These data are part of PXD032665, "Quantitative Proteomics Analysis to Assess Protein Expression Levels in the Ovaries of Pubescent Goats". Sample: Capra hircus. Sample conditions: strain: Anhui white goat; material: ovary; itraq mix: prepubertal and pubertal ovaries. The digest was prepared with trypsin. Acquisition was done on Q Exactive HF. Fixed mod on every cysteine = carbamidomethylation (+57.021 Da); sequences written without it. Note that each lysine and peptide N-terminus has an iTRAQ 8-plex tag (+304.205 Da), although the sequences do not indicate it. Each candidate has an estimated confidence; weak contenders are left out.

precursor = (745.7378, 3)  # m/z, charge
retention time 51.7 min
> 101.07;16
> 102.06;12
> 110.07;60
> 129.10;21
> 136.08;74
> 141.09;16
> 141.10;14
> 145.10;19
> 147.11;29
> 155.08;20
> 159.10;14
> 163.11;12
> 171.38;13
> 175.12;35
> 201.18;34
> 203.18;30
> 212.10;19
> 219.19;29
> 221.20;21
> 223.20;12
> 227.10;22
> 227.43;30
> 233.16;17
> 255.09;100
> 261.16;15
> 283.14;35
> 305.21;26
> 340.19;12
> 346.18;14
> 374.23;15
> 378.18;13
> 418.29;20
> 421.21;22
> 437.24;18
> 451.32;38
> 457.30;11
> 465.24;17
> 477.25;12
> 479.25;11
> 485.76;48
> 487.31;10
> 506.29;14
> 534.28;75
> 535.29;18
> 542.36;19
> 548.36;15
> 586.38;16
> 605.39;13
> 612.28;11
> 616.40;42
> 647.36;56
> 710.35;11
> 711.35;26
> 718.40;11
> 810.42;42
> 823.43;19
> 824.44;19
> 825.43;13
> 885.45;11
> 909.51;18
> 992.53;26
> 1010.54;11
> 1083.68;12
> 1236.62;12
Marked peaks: 451.32 is y1, 885.45 is y5, 534.28 is b2, 647.36 is b3, 810.42 is b4, 909.51 is b5, 1010.54 is b6, 992.53 is b6-H2O, 506.29 is a2, 101.07 is imm(Q), 136.08 is imm(Y), 305.21 is tag ion
Sequences that fit:
- NDIYVTLVQGDFDK | high, 98%
Modifications: only the fixed ones
Formula: C87[13C]14H159N23[15N]2O31
Precursor mass error: -5.7 ppm
Explained intensity: 27%
Bonds covered: 7 of 13
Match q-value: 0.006
Measured neutral mass: 2234.192 Da